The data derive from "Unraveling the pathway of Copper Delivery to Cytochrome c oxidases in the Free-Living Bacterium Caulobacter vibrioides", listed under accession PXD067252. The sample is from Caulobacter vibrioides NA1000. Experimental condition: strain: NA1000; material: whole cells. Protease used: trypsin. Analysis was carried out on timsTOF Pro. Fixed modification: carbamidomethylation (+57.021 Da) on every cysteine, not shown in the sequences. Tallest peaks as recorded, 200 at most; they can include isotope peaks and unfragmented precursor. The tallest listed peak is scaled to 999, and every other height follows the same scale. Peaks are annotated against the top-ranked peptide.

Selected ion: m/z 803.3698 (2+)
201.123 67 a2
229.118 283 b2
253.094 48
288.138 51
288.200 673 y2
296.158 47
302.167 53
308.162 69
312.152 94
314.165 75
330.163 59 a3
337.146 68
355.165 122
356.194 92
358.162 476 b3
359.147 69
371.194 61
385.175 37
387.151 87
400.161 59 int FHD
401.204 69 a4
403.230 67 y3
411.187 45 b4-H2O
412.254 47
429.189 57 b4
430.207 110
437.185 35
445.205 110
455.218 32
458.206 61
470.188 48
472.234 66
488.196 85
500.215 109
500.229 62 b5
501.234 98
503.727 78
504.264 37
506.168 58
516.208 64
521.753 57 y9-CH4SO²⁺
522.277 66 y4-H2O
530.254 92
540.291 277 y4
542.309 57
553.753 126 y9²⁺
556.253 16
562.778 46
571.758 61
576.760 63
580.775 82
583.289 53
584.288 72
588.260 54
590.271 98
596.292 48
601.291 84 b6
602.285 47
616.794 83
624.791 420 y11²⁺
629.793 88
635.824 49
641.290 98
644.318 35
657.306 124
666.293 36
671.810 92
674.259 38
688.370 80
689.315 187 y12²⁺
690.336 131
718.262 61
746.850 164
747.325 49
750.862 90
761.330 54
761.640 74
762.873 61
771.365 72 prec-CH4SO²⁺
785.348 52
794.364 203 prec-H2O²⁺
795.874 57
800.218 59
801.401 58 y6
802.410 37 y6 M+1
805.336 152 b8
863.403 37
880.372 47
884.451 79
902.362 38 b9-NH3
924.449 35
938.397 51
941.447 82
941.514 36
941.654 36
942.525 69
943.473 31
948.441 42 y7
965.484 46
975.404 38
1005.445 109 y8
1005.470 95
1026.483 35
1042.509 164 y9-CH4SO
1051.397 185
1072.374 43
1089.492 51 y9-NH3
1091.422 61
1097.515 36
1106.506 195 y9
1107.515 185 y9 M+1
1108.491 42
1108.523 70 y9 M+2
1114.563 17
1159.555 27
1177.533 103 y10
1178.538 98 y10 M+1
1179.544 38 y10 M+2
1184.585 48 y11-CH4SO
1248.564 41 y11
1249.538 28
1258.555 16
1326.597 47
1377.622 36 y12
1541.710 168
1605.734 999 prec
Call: DLEAATGM[Oxidation]NFHDLR
Est. probability: 99%
Alternative assignments: none
Mods: oxidation on M8; Elemental formula: C67H104N20O24S; Theoretical neutral mass: 1604.7253 Da; Mass error: -0.2 ppm; Intensity explained: 50%; Taxon: Caulobacter vibrioides; Measured neutral mass: 1604.725 Da; Stretches of unproven order: D1-L2, N9-F10, L13-R14